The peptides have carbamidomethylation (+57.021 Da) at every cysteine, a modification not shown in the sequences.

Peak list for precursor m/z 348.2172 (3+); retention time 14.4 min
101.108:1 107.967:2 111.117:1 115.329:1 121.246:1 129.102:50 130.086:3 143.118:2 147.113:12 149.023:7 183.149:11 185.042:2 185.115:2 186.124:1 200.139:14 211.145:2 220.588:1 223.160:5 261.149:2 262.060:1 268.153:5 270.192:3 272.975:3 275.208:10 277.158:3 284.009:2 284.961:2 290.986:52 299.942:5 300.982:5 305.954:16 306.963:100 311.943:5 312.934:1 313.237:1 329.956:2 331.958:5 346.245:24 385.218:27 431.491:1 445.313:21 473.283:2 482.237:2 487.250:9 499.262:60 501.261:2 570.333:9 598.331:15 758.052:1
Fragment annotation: 147.113 (y1 +K) | 275.208 (y2 +K) | 346.245 (y3 +A) | 445.313 (y4 +V) | 223.160 (y4++) | 270.192 (b2 +RL) | 385.218 (b3 +D) | 499.262 (b4 +N) | 598.331 (b5 +V) | 129.102 (y1-H2O) | 130.086 (y1-NH3) | 482.237 (b4-NH3) | 570.333 (a5) | 101.108 (K immonium)
Possible sequences:
- RLDNVVAKK, probability 0.99
Mods: none | Formula: C45H83N15O13 | Backbone bonds with an ion: 7 of 8 | Neutral mass: 1041.630 Da | Order not fixed by the main ion series: R1-L2

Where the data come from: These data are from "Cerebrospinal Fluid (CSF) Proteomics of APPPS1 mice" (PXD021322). Sampled organism(s): Mus musculus. Proteolytic enzyme: trypsin. The mass spectrometer used was Q Exactive, with HCD as the fragmentation method.